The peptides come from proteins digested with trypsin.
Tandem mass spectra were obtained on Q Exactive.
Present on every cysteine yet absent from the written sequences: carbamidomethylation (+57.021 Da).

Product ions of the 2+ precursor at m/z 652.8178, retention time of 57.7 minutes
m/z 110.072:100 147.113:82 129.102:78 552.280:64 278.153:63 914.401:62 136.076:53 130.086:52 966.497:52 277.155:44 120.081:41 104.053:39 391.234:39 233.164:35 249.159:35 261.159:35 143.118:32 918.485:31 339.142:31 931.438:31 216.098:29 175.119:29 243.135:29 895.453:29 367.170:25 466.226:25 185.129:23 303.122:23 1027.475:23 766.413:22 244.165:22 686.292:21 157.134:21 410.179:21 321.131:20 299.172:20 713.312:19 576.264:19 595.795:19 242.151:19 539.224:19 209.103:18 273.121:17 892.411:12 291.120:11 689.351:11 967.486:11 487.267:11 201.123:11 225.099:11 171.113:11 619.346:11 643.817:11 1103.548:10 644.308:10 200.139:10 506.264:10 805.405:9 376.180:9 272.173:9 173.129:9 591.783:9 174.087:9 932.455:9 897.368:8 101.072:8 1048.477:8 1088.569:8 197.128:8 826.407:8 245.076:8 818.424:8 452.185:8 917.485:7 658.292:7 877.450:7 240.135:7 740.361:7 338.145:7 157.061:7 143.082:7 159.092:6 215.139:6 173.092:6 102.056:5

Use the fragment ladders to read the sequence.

The neutral mass calculated from the precursor m/z 652.8178 and charge 2+ is 1303.621 Da.

Take water plus a proton (19.018) as the start and read the y series from the C-terminus:
y1 147.113: +128.095 = K
y2 278.153: +131.040 = M
y3 391.234: +113.081 = L/I
y4 506.264: +115.030 = D
y5 619.346: +113.082 = L/I
y6 766.413: +147.067 = F
y7 895.453: +129.040 = E
y8 966.497: +71.044 = A
y9 1103.548: +137.051 = H
Step from the last y ion to MH+: 201.08 = a gap (could be N + S, in either order)

b fragments, read from the N-terminus, starting with one proton (1.007):
b? 339.142: +338.135 = a stretch of undetermined residues
b? 410.179: +71.037 = A
b? 539.224: +129.045 = E
b? 686.292: +147.068 = F
b? 914.401: +228.109 = a gap (could be D + L/I, or E + V, or M + P, in either order)
b? 1027.475: +113.074 = L/I
Step from the last b ion to MH+ less water: 259.14 = a gap (could be K + M, in either order)

What the steps support is [201.08 Da]HAEFLDLMK; they leave the rest open. L is written for L/I.

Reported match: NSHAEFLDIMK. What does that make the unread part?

NS weighs 201.075, for the gap of 201.08.
Total: 1303.623 Da calculated, 1303.621 Da from the precursor.

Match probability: 99%
Fragment annotation:
147.11: y1
278.15: y2
391.23: y3
506.26: y4
619.35: y5
766.41: y6
895.45: y7
966.50: y8
1103.55: y9
552.28: y9^2
595.80: y10^2
339.14: b3
410.18: b4
539.22: b5
686.29: b6
914.40: b8
1027.48: b9
129.10: y1-H2O
130.09: y1-NH3
877.45: y7-H2O
321.13: b3-H2O
897.37: b8-NH3
174.09: a2
658.29: a6
643.82: p-H2O^2
644.31: p-NH3^2
209.10: HA internal
225.10: SH internal
233.16: FL-CO internal
261.16: FL internal
338.15: HAE internal
102.06: immonium E
104.05: immonium M
110.07: immonium H
120.08: immonium F